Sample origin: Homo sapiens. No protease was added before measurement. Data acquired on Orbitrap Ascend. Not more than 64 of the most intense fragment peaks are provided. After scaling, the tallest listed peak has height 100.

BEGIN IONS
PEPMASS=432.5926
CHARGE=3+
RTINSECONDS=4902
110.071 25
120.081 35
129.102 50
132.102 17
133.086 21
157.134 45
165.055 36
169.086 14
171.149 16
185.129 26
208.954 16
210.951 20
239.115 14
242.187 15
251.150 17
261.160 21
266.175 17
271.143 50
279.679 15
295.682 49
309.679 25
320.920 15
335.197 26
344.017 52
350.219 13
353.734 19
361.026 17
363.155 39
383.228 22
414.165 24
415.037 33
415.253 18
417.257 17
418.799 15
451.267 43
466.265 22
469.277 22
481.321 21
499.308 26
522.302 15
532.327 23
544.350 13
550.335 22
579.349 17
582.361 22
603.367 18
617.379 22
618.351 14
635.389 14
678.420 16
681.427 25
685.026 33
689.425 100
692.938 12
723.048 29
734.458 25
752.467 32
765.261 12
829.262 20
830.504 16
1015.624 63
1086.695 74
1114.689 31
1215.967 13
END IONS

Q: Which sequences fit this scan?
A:
1. RKFWVLKGVY (very high, 99%)

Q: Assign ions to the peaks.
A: imm. F at 120.081, b4(2+) at 309.679, y4 at 466.265, b8-H2O(2+) at 499.308, y5 at 579.349, b4 at 618.351, y6 at 678.420, b6 at 830.504, b8 at 1015.624, a9 at 1086.695, b9 at 1114.689
Probably mixed in: LAVLHTVL (2+), giving y1 at 132.102, b2 at 185.129, y4 at 469.277, y5 at 582.361, b6 at 635.389, y6 at 681.427, b7 at 734.458, y7 at 752.467